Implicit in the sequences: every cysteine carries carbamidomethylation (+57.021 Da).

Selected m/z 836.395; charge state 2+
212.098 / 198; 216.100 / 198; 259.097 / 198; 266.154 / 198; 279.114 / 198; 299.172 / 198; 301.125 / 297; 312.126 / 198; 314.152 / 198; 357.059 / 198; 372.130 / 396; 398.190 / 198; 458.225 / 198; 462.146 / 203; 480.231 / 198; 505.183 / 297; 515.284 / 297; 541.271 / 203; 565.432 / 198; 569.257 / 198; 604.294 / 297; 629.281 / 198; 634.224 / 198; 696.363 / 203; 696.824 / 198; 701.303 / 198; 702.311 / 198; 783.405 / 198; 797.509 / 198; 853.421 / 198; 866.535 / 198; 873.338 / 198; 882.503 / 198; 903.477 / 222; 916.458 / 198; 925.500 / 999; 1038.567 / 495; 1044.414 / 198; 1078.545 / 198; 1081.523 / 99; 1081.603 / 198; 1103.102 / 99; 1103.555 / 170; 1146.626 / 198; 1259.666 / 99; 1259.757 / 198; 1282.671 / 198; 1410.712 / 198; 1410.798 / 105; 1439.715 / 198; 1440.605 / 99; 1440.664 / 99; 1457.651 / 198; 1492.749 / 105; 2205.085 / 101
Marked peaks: 696.363 y6, 783.405 y7 +S, 925.500 y9 +AA, 1038.567 y10 +L, 1410.712 y13 +QDE, 505.183 b4, 634.224 b5 +E, 372.130 b3-H2O
Proposed peptide: CTQDELAASAFMTVK
Probability: 0.90
Modifications: only the fixed ones | Molecular formula: C70H114N18O25S2 | Calculated mass: 1670.7644 Da | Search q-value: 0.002 | Order taken from the database: C1-T2, Q3-D4, A10-K15

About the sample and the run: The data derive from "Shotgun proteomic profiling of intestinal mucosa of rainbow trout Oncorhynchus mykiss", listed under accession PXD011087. Taxonomy: Oncorhynchus mykiss. Conditions of this sample: material: posterior intestinal mucosa; treatment: mock exposure (sterile tryptic soya broth); time: 3 days post exposure; extract: FASP tryptic digest. The digesting enzyme was trypsin. Note that the instrument was TripleTOF 5600.